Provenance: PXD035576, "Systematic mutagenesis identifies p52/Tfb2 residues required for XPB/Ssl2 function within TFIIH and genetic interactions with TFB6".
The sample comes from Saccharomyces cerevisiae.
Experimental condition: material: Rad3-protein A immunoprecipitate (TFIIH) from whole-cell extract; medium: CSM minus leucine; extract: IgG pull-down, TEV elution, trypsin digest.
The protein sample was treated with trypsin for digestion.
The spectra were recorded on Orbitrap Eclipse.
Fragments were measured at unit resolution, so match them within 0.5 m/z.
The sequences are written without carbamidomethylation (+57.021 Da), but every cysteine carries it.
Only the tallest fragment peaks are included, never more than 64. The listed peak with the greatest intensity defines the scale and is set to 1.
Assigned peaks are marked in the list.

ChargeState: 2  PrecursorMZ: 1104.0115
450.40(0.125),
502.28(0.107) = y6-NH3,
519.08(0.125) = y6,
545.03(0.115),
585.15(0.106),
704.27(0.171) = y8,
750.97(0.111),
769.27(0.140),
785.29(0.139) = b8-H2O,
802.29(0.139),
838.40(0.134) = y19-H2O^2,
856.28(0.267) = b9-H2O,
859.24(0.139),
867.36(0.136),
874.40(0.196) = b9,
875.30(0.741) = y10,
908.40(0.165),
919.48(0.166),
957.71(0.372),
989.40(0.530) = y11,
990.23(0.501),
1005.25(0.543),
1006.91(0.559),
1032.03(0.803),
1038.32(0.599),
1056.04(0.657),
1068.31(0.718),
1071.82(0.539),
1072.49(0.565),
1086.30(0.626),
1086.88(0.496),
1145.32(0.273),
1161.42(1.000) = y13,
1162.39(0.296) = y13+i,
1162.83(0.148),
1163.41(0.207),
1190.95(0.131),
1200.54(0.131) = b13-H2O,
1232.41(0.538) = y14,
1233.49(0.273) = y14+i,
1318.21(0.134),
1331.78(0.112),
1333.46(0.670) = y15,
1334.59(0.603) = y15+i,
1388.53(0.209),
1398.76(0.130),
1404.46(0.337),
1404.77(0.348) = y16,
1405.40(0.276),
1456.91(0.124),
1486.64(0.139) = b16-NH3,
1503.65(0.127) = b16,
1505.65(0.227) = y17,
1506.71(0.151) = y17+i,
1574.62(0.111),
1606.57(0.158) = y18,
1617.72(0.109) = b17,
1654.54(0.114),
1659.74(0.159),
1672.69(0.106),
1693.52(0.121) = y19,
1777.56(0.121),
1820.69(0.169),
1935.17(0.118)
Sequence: VPTDTSTTATAATNGNNAGGGSNK
Confidence in the match: 99%
Elemental formula: C86H143N29O39
Explained intensity: 39%
Bonds covered: 12 of 23
Taxon: Saccharomyces cerevisiae
Neutral mass: 2206.008 Da